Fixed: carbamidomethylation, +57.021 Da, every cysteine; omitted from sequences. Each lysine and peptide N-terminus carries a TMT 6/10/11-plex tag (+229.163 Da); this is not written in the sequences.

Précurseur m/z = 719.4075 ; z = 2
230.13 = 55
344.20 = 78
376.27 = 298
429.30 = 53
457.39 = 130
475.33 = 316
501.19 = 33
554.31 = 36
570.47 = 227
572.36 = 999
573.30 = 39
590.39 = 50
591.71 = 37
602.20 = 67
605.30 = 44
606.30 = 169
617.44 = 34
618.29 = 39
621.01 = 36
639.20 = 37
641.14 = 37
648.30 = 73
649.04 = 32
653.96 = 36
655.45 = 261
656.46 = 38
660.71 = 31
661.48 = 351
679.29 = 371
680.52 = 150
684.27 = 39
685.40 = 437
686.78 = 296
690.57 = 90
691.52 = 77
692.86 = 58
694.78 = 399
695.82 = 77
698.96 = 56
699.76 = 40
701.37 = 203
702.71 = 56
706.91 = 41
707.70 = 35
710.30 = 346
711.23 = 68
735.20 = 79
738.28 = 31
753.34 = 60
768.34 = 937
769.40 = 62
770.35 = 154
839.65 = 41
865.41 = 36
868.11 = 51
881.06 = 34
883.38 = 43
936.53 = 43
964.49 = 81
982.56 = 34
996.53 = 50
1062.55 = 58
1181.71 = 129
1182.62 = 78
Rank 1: NLLDT[Phospho]PVK
Confidence in the match: near certain
Theoretical neutral mass: 1436.8046 Da
Precursor error: -2.9 ppm
Share of listed intensity explained: 55%
Bonds covered: 6 of 7
From protein: Methylcytosine dioxygenase TET2 (TET2, Q6N021)
Location: 1118-1125
Taxon: Homo sapiens
Order not shown by the fragments: none
Annotation:
y3 572.36
b5-H3PO4 768.34
b4 685.40
p-H2O^2+ 710.30
y2 475.33
y1 376.27
y4-H3PO4 655.45
b3 570.47
y5-H3PO4 770.35
b2 or y2-H2O 457.39
y6-NH3 or b7-H3PO4 964.49
b1 344.20
b5-H3PO4 isotope 769.40
y4 753.34
b7 1062.55
a2 429.30
y7-H3PO4 996.53
y3 isotope 573.30
y4-H3PO4 isotope 656.46
b6-H3PO4 865.41
y3-H2O 554.31

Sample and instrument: The sample comes from Homo sapiens. Sample conditions: strain: HEK293T; material: cells; extract: phosphopeptide enrichment (Fe-NTA); fraction: 6. Digestion enzyme: trypsin. The mass spectrometer used was Orbitrap Fusion Lumos, with CID as the fragmentation method. The fragment scans are low resolution (about ±0.5 m/z).